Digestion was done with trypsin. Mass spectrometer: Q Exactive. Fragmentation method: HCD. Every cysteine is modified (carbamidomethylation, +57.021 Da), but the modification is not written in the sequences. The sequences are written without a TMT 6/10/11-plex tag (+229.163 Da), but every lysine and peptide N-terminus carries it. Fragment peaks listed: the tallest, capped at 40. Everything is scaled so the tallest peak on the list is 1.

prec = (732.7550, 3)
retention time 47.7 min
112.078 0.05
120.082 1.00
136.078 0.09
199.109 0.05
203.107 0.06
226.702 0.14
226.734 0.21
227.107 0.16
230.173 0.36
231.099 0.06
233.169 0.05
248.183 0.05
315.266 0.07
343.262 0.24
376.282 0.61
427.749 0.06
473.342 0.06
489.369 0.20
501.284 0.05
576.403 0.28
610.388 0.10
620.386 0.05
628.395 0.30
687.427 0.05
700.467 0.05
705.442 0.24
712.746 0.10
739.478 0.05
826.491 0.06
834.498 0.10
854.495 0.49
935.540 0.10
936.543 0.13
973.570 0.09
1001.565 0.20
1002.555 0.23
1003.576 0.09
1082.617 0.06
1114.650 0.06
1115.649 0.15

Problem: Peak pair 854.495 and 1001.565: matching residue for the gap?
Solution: That is a gap of 147.070, so it matches phenylalanine (F) (residue mass 147.068).

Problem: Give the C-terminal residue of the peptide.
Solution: Lysine, symbol K.

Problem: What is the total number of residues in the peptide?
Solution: 15 residues.

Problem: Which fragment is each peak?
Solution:
120.082: imm F
199.109: int PT
203.107: int TE-CO
227.107: int PE
230.173: intact tag
231.099: int TE
315.266: a1
343.262: b1
376.282: y1
489.369: y2
576.403: y3
610.388: b4-H2O
628.395: b4
687.427: y4-H2O
705.442: y4
826.491: a6
834.498: y5
854.495: b6
935.540: y6
973.570: a7
1001.565: b7
1002.555: b7 M+1
1082.617: y7
1114.650: b8

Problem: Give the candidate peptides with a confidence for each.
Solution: LPTSPEFLFTEESLK (prob. 0.99)

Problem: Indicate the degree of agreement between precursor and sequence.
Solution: Calculated m/z: 732.7450; error: +13.7 ppm.